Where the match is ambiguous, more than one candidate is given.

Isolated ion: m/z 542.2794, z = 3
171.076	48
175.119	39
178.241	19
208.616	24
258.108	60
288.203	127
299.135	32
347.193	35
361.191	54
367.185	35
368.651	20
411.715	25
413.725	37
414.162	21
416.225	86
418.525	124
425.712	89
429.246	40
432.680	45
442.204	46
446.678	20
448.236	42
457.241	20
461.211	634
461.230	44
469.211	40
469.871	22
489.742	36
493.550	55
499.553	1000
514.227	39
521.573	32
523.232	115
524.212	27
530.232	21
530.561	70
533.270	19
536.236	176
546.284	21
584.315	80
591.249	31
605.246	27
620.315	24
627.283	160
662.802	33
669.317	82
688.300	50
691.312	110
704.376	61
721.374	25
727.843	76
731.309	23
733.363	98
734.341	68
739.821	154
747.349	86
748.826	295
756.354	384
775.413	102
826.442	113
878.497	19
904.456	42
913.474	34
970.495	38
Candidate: DRLAQHEAGLMDLR
P(correct): 90%
Formula: C67H113N23O22S; Monoisotopic mass: 1623.8151 Da; Precursor error: +0.8 ppm; Explained intensity: 14%; Species: Homo sapiens; Order taken from the database: D1-Q5, M11-D12
Peaks accounted for:
288.203 → y2
775.413 → y7
425.712 → b7^2
669.317 → b12^2
584.315 → b5
704.376 → y6
361.191 → b6^2
461.230 → b8^2
904.456 → y8
175.119 → y1
489.742 → b9^2
721.374 → b6
546.284 → b10^2

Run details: Species of origin: Homo sapiens. Recorded for this sample: material: post mortem brain cortex. Digestion of the proteins employed trypsin. Instrument: Orbitrap Fusion Lumos, HCD.